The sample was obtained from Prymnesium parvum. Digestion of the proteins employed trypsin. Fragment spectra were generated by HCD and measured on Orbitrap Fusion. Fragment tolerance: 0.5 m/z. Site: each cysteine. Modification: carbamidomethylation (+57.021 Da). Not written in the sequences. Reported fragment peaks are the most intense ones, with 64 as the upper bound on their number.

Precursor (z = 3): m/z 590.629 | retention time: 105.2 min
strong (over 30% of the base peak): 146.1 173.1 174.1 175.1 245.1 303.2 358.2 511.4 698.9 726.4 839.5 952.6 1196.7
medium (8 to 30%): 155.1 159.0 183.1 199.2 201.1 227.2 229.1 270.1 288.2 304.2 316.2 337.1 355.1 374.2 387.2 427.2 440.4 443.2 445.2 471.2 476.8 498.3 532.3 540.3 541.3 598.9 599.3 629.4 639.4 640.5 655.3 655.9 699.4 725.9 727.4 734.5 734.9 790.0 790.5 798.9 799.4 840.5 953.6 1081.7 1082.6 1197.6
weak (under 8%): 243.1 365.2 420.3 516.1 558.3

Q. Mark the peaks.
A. y1 +R 175.1; y3 +HK 440.4; y4 +A 511.4; y5 +Q 639.4; y6 +S 726.4; y7 +L 839.5; y7^2 420.3; y8 +L 952.6; y8^2 476.8; y9 +E 1081.7; y9^2 541.3; y10 +D 1196.7; y10^2 598.9; y11^2 +L 655.3; y12^2 +S 698.9; y14^2 +EA 799.4; b1 +[Acetyl]-M 174.1; b3 +EA 374.2; b4-18 443.2; a1 146.1; b2 or y2 303.2; y13^2 or b13^2 734.5; y5 isotope 640.5; y6 isotope 727.4; y7 isotope 840.5; y8 isotope 953.6; y9 isotope 1082.6; y10 isotope 1197.6

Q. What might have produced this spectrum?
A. [Acetyl]-MEASLDELLSQAHKR, probability 0.99

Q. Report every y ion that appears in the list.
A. y1, y3, y4, y5, y6, y7, y8, y9, y10, y11, y12 and y14.

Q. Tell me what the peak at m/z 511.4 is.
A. m/z 511.4 is assigned as y4, that is, the last 4 residues (AHKR), charge 1+.

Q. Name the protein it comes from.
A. ER membrane protein complex subunit 2 (AB1Y20_023105, A0AB34JD48), residues 1 to 15.

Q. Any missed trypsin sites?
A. The number of missed sites is 1: after K14.